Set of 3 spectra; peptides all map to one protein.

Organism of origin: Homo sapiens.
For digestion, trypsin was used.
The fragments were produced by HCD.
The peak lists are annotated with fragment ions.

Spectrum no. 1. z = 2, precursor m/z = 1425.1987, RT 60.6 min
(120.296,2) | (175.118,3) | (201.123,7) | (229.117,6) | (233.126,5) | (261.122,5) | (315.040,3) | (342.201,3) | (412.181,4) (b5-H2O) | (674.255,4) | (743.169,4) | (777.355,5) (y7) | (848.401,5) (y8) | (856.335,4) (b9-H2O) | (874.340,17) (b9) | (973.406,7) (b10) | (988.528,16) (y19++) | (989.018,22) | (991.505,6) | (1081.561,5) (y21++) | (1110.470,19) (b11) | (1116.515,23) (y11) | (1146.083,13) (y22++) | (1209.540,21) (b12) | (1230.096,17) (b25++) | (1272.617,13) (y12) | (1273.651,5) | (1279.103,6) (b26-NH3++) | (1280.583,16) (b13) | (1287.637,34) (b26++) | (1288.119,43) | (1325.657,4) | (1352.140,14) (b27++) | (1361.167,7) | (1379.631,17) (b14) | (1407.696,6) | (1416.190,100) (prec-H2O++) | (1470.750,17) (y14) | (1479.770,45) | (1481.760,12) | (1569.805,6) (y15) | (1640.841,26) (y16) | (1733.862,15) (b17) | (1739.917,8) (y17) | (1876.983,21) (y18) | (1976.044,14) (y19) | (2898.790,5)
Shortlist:
* EASAAEEADVHVAVVVRPGNAGLTDDEK, 0.99

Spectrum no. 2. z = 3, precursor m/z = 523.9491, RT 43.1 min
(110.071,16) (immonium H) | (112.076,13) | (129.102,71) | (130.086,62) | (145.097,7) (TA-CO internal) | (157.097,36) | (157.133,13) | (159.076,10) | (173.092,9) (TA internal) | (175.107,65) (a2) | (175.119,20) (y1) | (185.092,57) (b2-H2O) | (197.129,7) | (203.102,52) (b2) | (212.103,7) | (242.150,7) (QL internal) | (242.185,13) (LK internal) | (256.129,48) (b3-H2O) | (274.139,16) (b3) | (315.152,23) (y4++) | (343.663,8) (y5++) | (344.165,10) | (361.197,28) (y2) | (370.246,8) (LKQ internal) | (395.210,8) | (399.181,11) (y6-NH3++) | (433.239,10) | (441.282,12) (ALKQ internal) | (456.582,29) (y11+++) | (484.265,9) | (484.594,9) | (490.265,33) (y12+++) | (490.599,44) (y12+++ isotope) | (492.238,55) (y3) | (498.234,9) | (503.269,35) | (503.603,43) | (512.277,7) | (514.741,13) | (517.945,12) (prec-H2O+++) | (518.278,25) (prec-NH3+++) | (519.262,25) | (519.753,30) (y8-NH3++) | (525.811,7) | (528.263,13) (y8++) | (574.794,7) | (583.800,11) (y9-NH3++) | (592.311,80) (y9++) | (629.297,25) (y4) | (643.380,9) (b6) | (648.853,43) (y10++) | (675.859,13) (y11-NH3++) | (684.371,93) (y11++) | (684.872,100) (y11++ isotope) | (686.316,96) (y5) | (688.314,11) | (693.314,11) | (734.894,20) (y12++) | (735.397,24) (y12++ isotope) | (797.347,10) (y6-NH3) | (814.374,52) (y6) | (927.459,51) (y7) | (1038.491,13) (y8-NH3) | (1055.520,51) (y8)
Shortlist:
* TTALKQLQGHMWR, 0.99

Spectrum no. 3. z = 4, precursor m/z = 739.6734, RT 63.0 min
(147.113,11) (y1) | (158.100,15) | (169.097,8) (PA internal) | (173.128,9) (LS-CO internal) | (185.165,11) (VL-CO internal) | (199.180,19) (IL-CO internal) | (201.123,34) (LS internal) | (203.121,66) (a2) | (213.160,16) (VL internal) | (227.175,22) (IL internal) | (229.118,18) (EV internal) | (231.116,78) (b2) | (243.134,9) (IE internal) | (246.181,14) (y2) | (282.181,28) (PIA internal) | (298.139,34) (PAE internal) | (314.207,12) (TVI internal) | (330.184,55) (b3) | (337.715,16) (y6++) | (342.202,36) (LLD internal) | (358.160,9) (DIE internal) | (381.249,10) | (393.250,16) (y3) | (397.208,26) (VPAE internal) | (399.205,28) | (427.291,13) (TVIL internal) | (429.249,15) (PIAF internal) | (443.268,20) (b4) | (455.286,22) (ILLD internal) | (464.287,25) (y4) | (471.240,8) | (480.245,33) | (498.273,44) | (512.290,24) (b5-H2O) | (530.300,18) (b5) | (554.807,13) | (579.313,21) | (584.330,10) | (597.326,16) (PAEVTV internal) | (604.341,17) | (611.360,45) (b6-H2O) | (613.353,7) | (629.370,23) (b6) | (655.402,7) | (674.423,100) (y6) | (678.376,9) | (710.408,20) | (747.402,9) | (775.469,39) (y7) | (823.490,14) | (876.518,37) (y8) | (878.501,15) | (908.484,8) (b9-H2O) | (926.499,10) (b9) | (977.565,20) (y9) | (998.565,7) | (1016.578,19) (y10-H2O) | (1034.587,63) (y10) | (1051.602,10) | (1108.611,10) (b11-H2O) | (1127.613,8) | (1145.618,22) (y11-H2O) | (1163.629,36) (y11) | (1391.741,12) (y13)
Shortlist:
* MVVLSVPAEVTVILLDIEGTTTPIAFVK, 0.99

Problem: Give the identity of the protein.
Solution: Enolase-phosphatase E1 (ENOPH1, Q9UHY7).

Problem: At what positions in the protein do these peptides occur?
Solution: MVVLSVPAEVTVILLDIEGTTTPIAFVK (1-28), TTALKQLQGHMWR (107-119), EASAAEEADVHVAVVVRPGNAGLTDDEK (216-243).

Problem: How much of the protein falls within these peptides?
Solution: 69 of 261 amino acid residues (26%).